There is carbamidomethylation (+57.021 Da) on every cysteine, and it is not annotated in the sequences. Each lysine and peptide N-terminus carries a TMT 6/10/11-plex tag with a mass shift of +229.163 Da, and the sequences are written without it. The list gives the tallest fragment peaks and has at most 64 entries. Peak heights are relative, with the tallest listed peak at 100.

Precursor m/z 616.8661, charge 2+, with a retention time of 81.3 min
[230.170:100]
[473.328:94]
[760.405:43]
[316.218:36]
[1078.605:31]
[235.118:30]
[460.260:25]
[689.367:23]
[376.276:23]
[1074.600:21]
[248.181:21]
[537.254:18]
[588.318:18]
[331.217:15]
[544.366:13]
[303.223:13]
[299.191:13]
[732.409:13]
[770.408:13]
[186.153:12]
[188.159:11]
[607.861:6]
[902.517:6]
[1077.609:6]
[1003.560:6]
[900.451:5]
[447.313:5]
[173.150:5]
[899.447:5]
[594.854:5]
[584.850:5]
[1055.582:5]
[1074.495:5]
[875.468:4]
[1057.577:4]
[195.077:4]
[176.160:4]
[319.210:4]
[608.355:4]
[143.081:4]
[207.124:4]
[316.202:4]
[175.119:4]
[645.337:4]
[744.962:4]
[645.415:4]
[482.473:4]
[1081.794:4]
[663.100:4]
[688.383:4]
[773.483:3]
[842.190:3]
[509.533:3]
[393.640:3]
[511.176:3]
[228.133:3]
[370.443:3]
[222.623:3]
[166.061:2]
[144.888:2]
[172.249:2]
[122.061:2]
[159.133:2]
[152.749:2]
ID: TEQTAPK
Estimated confidence: 99%
Modifications: only the fixed ones; Explained intensity: 53%; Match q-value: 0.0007; Source protein: Protein disulfide-isomerase (P4HB, P07237); Residues: 241-247; Specificity: one end was not made by the enzyme
Matched peaks: [(230.170, "tag ion"), (303.223, "a(1)"), (331.217, "b(1)"), (376.276, "y(1)"), (460.260, "b(2)"), (473.328, "y(2)"), (544.366, "y(3)"), (588.318, "b(3)"), (607.861, "precursor-H2O++"), (608.355, "precursor-NH3++"), (645.415, "y(4)"), (689.367, "b(4)"), (732.409, "a(5)"), (760.405, "b(5)"), (902.517, "y(6)")]

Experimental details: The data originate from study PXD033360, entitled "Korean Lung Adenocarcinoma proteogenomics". This one is from Homo sapiens. Sample details: material: lung tissue; clinical group: never-smoker lung adenocarcinoma without EGFR or ALK alteration; extract: tryptic peptides, high-pH reversed-phase fraction, global proteome; fraction: 7. Peptides were generated by digestion with trypsin. The mass spectrometer used was Q Exactive, with HCD as the fragmentation method.